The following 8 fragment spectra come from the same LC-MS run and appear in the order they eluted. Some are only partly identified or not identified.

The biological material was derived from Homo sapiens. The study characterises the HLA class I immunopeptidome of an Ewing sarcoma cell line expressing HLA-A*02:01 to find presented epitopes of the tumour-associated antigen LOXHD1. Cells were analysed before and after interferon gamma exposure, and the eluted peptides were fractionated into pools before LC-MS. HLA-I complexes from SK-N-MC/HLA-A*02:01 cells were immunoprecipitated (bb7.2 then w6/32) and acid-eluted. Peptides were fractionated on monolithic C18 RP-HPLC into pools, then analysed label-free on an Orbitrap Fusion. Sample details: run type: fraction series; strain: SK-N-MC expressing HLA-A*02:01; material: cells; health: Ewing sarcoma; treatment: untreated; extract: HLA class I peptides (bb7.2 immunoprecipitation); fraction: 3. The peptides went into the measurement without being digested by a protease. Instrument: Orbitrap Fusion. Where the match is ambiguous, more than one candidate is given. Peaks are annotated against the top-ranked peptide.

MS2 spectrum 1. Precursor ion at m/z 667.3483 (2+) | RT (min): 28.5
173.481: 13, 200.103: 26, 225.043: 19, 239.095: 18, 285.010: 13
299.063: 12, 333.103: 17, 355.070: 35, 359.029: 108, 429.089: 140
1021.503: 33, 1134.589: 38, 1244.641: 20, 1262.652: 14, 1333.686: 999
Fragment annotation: nothing assigned
Leading candidate: unknown
Precursor neutral mass: 1332.682 Da

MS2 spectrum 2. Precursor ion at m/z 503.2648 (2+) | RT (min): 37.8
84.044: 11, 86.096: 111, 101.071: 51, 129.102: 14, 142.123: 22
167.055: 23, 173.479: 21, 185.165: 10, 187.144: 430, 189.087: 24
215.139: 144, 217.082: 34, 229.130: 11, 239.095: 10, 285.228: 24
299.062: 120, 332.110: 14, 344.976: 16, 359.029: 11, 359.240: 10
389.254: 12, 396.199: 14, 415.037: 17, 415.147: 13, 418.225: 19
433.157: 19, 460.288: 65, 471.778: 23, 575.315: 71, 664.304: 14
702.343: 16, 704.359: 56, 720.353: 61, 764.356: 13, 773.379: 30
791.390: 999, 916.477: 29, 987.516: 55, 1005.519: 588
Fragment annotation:
m/z 359.240: y3 +IRA
m/z 460.288: y4 +T
m/z 575.315: y5 +D
m/z 704.359: y6 +E
m/z 791.390: y7 +S
m/z 396.199: y7^2
m/z 215.139: b2 +TI
m/z 916.477: b8
m/z 229.130: y2-NH3
m/z 773.379: y7-H2O
m/z 187.144: a2
m/z 1005.519: p
m/z 189.087: int SE-CO
m/z 217.082: int SE
m/z 332.110: int SED
m/z 433.157: int SEDT
m/z 84.044: imm E-H2O
m/z 86.096: imm L/I
Leading candidate: TISEDTIRA 0.99
Bond coverage: 6 of 8 | Precursor neutral mass: 1004.515 Da

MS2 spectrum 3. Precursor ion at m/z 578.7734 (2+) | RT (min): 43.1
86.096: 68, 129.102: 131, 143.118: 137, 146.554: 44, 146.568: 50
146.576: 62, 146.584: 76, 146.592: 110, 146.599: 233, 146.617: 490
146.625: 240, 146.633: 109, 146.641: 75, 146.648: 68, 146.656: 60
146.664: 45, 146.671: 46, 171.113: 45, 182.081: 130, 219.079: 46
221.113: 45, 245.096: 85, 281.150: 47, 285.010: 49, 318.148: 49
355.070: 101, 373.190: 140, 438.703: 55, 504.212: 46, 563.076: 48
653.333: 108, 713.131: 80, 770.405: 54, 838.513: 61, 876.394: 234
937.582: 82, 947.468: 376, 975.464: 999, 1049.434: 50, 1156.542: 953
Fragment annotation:
m/z 182.081: y1 +Y
m/z 281.150: y2 +V
m/z 653.333: y5 +LMQ
m/z 504.212: b4
m/z 876.394: b7 +LMQ
m/z 438.703: b7^2
m/z 975.464: b8 +V
m/z 947.468: a8
m/z 1156.542: p
m/z 373.190: int LMQ
m/z 86.096: imm L/I
Leading candidate: KMEDLMQVY 0.70
Precursor neutral mass: 1155.532 Da

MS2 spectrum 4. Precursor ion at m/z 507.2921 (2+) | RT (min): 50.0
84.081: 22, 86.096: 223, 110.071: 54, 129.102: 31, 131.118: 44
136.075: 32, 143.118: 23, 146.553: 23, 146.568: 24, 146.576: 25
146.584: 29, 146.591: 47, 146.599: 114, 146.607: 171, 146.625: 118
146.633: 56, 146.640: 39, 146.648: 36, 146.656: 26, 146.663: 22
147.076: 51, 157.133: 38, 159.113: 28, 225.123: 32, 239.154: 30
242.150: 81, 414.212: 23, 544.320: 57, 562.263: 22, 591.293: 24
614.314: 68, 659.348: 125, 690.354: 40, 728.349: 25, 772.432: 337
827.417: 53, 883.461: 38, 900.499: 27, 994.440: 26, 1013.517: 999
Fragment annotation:
m/z 544.320: y5
m/z 659.348: y6 +D
m/z 772.432: y7 +I
m/z 900.499: y8 +Q
m/z 242.150: b2 +LQ
m/z 883.461: y8-NH3
m/z 225.123: b2-NH3
m/z 86.096: imm L/I
Leading candidate: LQIDNARLA 0.95
Bond coverage: 4 of 8 | Precursor neutral mass: 1012.570 Da

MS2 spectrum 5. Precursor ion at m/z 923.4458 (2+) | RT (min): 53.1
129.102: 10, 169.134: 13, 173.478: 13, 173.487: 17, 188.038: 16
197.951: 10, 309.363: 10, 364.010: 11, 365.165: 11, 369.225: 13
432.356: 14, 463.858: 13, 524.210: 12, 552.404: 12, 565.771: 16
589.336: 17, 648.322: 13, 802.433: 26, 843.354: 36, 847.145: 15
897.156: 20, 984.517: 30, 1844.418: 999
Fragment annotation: nothing assigned
Leading candidate: none found
Precursor neutral mass: 1844.877 Da

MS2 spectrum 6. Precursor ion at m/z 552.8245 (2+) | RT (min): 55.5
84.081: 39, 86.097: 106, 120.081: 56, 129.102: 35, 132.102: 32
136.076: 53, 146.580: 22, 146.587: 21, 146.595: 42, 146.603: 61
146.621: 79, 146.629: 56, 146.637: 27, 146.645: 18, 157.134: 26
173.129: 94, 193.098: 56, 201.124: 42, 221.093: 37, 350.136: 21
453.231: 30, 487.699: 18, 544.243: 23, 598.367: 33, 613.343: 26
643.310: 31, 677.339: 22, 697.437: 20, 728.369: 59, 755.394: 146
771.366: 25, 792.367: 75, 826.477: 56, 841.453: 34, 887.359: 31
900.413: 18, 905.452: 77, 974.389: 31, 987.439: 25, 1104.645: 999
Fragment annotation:
m/z 132.102: y1 +L
m/z 201.124: b2 +TV
m/z 598.367: b5 +RQL
m/z 697.437: b6 +V
m/z 826.477: b7 +E
m/z 173.129: a2
m/z 1104.645: p
m/z 86.097: imm L/I
m/z 120.081: imm F
Leading candidate: TVRQLVEFL 0.85
Bond coverage: 5 of 8 | Precursor neutral mass: 1103.634 Da

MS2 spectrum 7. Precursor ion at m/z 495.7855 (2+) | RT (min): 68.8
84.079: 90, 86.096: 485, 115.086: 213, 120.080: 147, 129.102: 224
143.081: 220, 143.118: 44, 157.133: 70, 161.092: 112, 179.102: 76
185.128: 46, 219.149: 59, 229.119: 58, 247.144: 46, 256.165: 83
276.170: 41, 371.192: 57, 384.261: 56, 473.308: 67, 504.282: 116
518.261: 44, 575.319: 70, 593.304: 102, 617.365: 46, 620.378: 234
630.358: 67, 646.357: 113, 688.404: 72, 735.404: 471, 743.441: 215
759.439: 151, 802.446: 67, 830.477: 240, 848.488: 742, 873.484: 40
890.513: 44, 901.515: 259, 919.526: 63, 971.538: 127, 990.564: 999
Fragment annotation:
m/z 161.092: y2 +AA
m/z 473.308: y5 +KLA
m/z 620.378: y6 +F
m/z 735.404: y7 +D
m/z 848.488: y8 +L
m/z 919.526: y9 +A
m/z 143.081: b2 +AA
m/z 256.165: b3 +L
m/z 371.192: b4 +D
m/z 518.261: b5 +F
m/z 646.357: b6 +K
m/z 759.439: b7 +L
m/z 830.477: b8 +A
m/z 901.515: b9 +A
m/z 115.086: a2
m/z 990.564: p
m/z 157.133: int AL-CO
m/z 185.128: int AL
m/z 229.119: int LD
m/z 276.170: int FK
m/z 384.261: int KLAA
m/z 504.282: int LDFK
m/z 86.096: imm L/I
m/z 120.080: imm F
Leading candidate: AALDFKLAAA 0.99
Bond coverage: 9 of 9 | Precursor neutral mass: 989.556 Da

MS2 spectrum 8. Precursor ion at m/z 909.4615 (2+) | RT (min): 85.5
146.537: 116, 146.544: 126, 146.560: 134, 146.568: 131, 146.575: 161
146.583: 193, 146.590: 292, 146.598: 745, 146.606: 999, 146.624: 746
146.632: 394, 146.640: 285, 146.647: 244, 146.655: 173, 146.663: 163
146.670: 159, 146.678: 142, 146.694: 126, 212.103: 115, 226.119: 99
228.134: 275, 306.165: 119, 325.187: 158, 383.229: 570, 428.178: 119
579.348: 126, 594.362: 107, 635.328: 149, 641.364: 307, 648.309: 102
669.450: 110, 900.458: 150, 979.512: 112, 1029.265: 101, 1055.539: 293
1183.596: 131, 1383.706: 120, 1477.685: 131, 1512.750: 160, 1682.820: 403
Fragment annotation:
m/z 306.165: y3 +TSV
m/z 635.328: y6 +SLE
m/z 1477.685: y14
m/z 228.134: b2 +VQ
m/z 1055.539: b10
m/z 1183.596: b11 +Q
m/z 1383.706: b13 +SL
m/z 1512.750: b14 +E
m/z 1682.820: b16-H2O
m/z 900.458: p-H2O^2
m/z 428.178: int PQSD
Leading candidate: VQLPQSDSSLQSLETSV 0.90
Bond coverage: 6 of 16 | Precursor neutral mass: 1816.908 Da